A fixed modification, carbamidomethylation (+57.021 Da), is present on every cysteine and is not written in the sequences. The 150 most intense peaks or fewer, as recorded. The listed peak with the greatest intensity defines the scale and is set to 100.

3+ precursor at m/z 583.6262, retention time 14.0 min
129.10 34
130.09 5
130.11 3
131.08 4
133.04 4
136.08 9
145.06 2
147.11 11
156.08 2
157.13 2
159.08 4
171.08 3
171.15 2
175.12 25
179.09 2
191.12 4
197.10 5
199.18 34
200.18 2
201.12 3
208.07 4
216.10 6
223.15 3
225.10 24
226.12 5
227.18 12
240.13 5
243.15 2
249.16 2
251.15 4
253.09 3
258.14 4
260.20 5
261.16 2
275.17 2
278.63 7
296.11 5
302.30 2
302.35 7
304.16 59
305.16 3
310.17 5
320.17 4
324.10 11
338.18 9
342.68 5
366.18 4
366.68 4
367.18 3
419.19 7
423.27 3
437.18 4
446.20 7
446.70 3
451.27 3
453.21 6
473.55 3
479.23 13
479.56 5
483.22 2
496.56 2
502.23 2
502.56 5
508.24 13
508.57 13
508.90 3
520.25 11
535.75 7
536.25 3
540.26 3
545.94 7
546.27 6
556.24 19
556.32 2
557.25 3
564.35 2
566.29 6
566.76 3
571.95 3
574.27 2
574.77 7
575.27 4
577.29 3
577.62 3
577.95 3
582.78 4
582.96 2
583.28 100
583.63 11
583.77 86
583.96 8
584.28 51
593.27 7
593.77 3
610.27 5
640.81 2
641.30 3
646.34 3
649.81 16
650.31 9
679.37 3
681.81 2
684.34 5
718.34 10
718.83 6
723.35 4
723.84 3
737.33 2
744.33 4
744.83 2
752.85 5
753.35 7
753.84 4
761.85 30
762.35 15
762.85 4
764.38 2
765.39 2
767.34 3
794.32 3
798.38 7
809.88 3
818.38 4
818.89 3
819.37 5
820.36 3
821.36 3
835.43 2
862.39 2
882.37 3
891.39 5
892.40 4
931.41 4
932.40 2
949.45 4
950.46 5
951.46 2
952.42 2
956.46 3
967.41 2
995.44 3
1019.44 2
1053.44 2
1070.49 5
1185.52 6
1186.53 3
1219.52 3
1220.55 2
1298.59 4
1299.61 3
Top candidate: ILSHLDNGTNKHDER
Match probability: 99%
Chemical formula: C72H117N25O26
Monoisotopic mass: 1747.8602 Da
Mass error: -1.9 ppm
Backbone bonds with an ion: 13 of 14
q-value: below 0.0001
Order taken from the database: G8-T9
Peaks accounted for: 175.12 -> y1+; 304.16 -> y2+; 419.19 -> y3+; 556.24 -> y4+; 278.63 -> y4++; 684.34 -> y5+; 342.68 -> y5++; 798.38 -> y6+; 956.46 -> y8+; 1070.49 -> y9+; 535.75 -> y9++; 1185.52 -> y10+; 593.27 -> y10++; 1298.59 -> y11+; 649.81 -> y11++; 718.34 -> y12++; 479.23 -> y12+++; 761.85 -> y13++; 508.24 -> y13+++; 818.38 -> y14++; 545.94 -> y14+++; 227.18 -> b2+; 451.27 -> b4+; 564.35 -> b5+; 679.37 -> b6+; 723.35 -> b13++; 640.81 -> y11-H2O++; 641.30 -> y11-NH3++; 752.85 -> y13-H2O++; 753.35 -> y13-NH3++; 809.88 -> y14-NH3++; 199.18 -> a2+; 423.27 -> a4+; 583.63 -> precursor+++; 131.08 -> internal-GT-CO; 159.08 -> internal-GT; 197.10 -> internal-SH-CO; 201.12 -> internal-LS; 216.10 -> internal-TN; 223.15 -> internal-HL-CO; 225.10 -> internal-SH; 243.15 -> internal-NK; 251.15 -> internal-HL; 253.09 -> internal-HD; 320.17 -> internal-LSH-H2O; 338.18 -> internal-LSH; 366.18 -> internal-HLD; 453.21 -> internal-SHLD; 200.18 -> a2+ M+1; 305.16 -> y2+ M+1; 479.56 -> y12+++ M+1; 508.57 -> y13+++ M+1; 508.90 -> y13+++ M+2; 546.27 -> y14+++ M+1; 557.25 -> y4+ M+1; 583.96 -> precursor+++ M+1; 593.77 -> y10++ M+1; 650.31 -> y11++ M+1; 762.35 -> y13++ M+1; 818.89 -> y14++ M+1; 1186.53 -> y10+ M+1

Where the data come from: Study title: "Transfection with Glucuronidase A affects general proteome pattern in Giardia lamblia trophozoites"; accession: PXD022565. Species: Giardia duodenalis assemblage B. The protease used was trypsin. Recorded with HCD fragmentation (instrument: Q Exactive HF).